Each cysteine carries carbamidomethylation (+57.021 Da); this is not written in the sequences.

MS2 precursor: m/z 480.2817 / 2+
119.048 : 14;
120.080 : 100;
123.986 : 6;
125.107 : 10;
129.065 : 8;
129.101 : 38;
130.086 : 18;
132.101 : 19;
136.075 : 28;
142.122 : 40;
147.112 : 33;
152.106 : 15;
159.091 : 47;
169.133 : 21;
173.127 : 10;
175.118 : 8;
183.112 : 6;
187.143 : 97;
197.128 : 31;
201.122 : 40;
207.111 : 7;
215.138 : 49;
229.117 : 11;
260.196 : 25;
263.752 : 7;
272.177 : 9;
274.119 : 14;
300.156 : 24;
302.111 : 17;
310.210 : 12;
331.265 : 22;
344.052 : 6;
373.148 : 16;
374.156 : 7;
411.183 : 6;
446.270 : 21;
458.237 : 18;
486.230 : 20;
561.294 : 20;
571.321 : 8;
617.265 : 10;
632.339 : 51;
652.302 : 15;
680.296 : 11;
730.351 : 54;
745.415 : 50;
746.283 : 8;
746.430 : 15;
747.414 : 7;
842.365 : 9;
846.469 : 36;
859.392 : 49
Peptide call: LTLADWLK (99%)
Modified residues: none | Elemental formula: C46H74N10O12 | Calculated monoisotopic mass: 958.5488 Da | Precursor error: +0.1 ppm | Intensity explained: 48% | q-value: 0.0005
Marked peaks:
187.14  a2
632.34  y5
745.42  y6
215.14  b2
159.09  immonium W
129.10  y1-H2O
846.47  y7
147.11  y1
197.13  b2-H2O
260.20  y2
300.16  int LAD
446.27  y3
486.23  int LADW
561.29  y4
130.09  y1-NH3
373.15  int ADW
310.21  b3-H2O

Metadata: Sample details: organism: human gut metagenome; material: feces (ex vivo cultured gut microbiota). The digest was prepared with trypsin. Data were collected with HCD fragmentation on Orbitrap Exploris 480.